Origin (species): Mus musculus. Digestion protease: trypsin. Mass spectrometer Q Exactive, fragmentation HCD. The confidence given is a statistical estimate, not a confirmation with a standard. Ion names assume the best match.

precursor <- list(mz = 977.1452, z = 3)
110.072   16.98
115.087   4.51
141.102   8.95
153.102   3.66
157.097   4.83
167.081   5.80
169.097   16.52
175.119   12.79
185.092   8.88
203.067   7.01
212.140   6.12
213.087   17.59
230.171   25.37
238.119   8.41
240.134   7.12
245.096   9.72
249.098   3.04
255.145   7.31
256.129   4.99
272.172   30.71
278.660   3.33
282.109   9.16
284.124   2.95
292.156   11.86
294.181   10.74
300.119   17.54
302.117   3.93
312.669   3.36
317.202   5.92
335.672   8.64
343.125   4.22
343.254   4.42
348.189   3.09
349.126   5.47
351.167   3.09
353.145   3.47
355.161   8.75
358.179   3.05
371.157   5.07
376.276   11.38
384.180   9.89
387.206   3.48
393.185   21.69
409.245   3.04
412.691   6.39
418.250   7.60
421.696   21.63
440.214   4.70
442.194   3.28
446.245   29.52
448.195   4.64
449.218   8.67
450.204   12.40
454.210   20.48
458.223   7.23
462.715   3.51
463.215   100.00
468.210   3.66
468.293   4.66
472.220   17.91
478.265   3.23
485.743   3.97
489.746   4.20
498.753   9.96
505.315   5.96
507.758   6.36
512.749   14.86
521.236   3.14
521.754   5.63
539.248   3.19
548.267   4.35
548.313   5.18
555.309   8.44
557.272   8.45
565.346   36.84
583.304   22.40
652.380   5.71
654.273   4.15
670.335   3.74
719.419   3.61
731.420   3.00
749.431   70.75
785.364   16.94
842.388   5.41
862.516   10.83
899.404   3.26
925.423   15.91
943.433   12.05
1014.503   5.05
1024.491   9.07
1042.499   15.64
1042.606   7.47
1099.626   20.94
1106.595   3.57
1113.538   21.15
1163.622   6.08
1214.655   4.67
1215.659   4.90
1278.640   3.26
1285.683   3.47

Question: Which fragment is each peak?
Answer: Imm-H (110.072), int. AP-CO (141.102), int. SP-CO (157.097), int. SP-H2O (167.081), int. AP (169.097), y(1) (175.119), int. SP (185.092), int. SN[Deamidated] (203.067), int. PD (213.087), tag ion (230.171), int. SPA-H2O (238.119), int. PAA (240.134), int. PM[Oxidation] (245.096), y(2)-NH3 (255.145), int. SPA (256.129), y(2) (272.172), int. PDS-H2O (282.109), int. APD (284.124), b(3)++ (292.156), int. PPV (294.181), int. PDS (300.119), int. GPM[Oxidation] (302.117), b(1) (317.202), b(4)++ (335.672), int. PAAD (355.161), int. PM[Oxidation]L (358.179), int. APDS (371.157), b(5)-H2O++ (384.180), b(5)++ (393.185), b(6)-H2O++ (412.691), a(2) (418.250), b(6)++ (421.696), b(2) (446.245), b(7)-H2O++ (463.215), int. PDSPA (468.210), y(4) (468.293), b(7)++ (472.220), int. PSPPV (478.265), b(8)-H2O++ (512.749), b(8)++ (521.754), int. PDSPAA (539.248), b(9)-H2O++ (548.267), a(3) (555.309), b(9)++ (557.272), y(5) (565.346), b(3) (583.304), y(6) (652.380), b(4) (670.335), y(7)-H2O (731.420), y(7) (749.431), b(5) (785.364), b(6) (842.388), y(8) (862.516), b(7)-H2O (925.423), b(7) (943.433), a(8) (1014.503), b(8)-H2O (1024.491), b(8) (1042.499), y(10)-CH4SO (1042.606), y(11)-CH4SO (1099.626), y(10) (1106.595), b(9) (1113.538), y(11) (1163.622), y(12)-CH4SO (1214.655), y(12)-CH4SO isotope (1215.659), y(13)-CH4SO (1285.683)

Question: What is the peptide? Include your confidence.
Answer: [TMT6plex]-SEHSN[Deamidated]GTVAPDSPAADGPM[Oxidation]LPSPPVPR - very likely, 90%; else [TMT6plex]-SEHSN[Deamidated]GTVAPDSPAADGP[Oxidation]MLPSPPVPR - long shot, 10%

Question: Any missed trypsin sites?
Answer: Zero.

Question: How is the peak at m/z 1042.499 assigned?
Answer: The peak at m/z 1042.499 is b(8): the first 8 residues (SEHSNGTV), charge 1+.

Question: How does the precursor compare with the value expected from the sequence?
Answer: Since the calculated m/z is 977.1448, the error works out to +0.4 ppm.

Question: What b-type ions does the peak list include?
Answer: b1, b2, b3, b4, b5, b6, b7, b8 and b9.